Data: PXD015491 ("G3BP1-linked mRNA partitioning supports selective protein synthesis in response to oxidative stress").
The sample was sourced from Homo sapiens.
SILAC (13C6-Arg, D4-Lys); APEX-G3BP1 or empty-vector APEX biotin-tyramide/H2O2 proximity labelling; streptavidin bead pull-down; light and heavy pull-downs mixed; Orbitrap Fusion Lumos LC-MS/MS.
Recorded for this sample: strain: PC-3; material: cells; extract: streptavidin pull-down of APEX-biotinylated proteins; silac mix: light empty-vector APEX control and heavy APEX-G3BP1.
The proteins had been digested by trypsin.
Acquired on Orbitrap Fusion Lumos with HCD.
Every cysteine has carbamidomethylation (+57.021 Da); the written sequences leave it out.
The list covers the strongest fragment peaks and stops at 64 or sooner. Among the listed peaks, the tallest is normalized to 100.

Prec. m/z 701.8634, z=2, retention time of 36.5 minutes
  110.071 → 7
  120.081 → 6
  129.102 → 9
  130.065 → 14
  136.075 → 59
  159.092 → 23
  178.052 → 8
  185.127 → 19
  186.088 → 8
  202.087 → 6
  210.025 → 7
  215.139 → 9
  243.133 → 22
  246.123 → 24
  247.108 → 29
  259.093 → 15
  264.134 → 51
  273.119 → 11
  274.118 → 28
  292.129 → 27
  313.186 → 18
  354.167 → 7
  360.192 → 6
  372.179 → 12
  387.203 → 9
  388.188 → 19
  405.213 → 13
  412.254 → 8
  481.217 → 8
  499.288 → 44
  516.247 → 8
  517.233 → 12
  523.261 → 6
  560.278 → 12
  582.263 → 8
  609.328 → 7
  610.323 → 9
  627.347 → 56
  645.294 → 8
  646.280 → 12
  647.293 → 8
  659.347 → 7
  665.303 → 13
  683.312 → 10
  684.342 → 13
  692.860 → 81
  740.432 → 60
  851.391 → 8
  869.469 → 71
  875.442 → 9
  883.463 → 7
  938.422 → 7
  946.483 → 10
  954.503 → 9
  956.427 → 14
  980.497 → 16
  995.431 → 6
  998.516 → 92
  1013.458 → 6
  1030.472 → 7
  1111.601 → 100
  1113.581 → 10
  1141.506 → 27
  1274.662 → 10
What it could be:
1) QYLEELQSVQR[+10.0083] (prob. 99%)
Chemical formula: C54[13C]6H97N13[15N]4O21
Theoretical neutral mass: 1401.7128 Da
Precursor mass error: -0.4 ppm
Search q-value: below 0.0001
From protein: Myosin phosphatase Rho-interacting protein (MPRIP, Q6WCQ1)
Position in protein: 808-818
Neutral mass: 1401.712 Da
Stretches of unproven order: none
Peak labels:
  110.071 → 7 ?
  120.081 → 6 ?
  129.102 → 9 ?
  130.065 → 14 ?
  136.075 → 59 Y immonium
  159.092 → 23 ?
  178.052 → 8 ?
  185.127 → 19 y1
  186.088 → 8 ?
  202.087 → 6 ?
  210.025 → 7 ?
  215.139 → 9 int LE-CO
  243.133 → 22 int LE
  246.123 → 24 ?
  247.108 → 29 ?
  259.093 → 15 int EE
  264.134 → 51 a2
  273.119 → 11 ?
  274.118 → 28 b2-H2O
  292.129 → 27 b2
  313.186 → 18 y2
  354.167 → 7 int LEE-H2O
  360.192 → 6 ?
  372.179 → 12 int LEE
  387.203 → 9 b3-H2O
  388.188 → 19 b3-NH3
  405.213 → 13 b3
  412.254 → 8 y3
  481.217 → 8 ?
  499.288 → 44 y4
  516.247 → 8 b4-H2O
  517.233 → 12 b4-NH3
  523.261 → 6 ?
  560.278 → 12 ?
  582.263 → 8 ?
  609.328 → 7 ?
  610.323 → 9 y5-NH3
  627.347 → 56 y5
  645.294 → 8 b5-H2O
  646.280 → 12 ?
  647.293 → 8 ?
  659.347 → 7 ?
  665.303 → 13 ?
  683.312 → 10 ?
  684.342 → 13 ?
  692.860 → 81 p-H2O^2
  740.432 → 60 y6
  851.391 → 8 ?
  869.469 → 71 y7
  875.442 → 9 ?
  883.463 → 7 ?
  938.422 → 7 ?
  946.483 → 10 ?
  954.503 → 9 ?
  956.427 → 14 ?
  980.497 → 16 y8-H2O
  995.431 → 6 ?
  998.516 → 92 y8
  1013.458 → 6 ?
  1030.472 → 7 ?
  1111.601 → 100 y9
  1113.581 → 10 ?
  1141.506 → 27 ?
  1274.662 → 10 y10